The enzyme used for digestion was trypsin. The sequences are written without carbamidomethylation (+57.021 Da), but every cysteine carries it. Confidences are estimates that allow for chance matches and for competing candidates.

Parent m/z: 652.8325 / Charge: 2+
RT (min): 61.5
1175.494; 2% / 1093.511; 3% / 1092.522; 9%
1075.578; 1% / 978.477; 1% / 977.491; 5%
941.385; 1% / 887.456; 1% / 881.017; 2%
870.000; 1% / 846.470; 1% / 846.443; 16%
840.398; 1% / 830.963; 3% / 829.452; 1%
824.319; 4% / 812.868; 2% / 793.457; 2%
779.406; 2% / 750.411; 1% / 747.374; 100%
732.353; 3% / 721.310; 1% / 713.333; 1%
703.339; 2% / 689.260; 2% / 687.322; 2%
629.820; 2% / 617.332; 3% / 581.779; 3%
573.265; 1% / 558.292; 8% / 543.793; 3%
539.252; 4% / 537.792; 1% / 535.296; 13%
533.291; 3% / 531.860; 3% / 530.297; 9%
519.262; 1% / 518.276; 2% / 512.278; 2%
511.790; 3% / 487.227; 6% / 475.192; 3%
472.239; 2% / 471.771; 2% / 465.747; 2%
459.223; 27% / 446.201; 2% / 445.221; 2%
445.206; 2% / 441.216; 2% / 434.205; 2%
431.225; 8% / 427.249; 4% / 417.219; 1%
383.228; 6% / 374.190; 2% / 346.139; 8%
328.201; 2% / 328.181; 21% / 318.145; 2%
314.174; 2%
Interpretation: VLDMVPDFVNR (prob. 0.99)
Formula: C58H93N15O17S
Error: -6.9 ppm
Matched intensity: 62%
Bond coverage: 4 of 10
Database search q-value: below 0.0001
Residues the ladder does not order: V1-D3, P6-D7, F8-R11
Peak identities: 535.296: y4 | 747.374: y6 | 374.190: y6(2+) | 846.443: y7 | 977.491: y8 | 328.181: b3 | 459.223: b4 | 558.292: b5 | 518.276: y4-NH3 | 441.216: b4-H2O | 530.297: a5 | 346.139: int DMV | 573.265: int PDFVN